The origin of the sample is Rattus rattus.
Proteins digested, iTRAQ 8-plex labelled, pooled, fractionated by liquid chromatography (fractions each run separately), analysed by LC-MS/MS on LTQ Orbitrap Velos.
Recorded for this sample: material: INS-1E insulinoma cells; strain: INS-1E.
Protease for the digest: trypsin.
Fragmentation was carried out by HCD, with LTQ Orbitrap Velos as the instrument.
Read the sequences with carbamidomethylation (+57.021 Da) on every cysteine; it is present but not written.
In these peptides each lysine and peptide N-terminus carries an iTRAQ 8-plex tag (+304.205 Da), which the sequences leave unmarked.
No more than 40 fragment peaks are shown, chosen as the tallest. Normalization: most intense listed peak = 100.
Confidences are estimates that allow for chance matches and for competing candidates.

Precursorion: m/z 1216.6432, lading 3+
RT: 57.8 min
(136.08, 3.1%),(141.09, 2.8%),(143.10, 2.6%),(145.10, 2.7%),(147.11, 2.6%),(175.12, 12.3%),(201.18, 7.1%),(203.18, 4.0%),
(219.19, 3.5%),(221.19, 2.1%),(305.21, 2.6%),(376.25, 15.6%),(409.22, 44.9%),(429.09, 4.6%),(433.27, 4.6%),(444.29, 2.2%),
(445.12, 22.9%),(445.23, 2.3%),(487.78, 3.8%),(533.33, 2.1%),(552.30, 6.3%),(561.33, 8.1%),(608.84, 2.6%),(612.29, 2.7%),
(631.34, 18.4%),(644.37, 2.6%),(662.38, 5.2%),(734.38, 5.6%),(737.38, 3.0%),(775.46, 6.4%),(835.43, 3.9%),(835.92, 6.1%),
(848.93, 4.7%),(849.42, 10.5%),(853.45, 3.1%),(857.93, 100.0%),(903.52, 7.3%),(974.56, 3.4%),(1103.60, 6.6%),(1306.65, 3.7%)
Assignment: AGQTLQAELLVVYGADPGSPDVNGRTPIDYAR (0.90)
PTMs: only the fixed ones
Formula: C153[13C]7H255N44[15N]O52
Theoretical neutral mass: 3646.8898 Da
Matched intensity: 76%
Bonds covered: 15 of 31
Measured neutral mass: 3646.908 Da
Matched peaks: {"857.93": "y16(2+)", "409.22": "y3", "631.34": "y11(2+)", "376.25": "b1", "175.12": "y1", "849.42": "y16-17(2+)", "561.33": "b3", "903.52": "b6", "1103.60": "b8", "775.46": "b5", "734.38": "y6", "662.38": "b4", "848.93": "y16-18(2+)", "433.27": "b2", "835.43": "y7", "974.56": "b7", "136.08": "immonium Y", "737.38": "y13(2+)", "644.37": "b4-18", "305.21": "tag ion", "533.33": "a3"}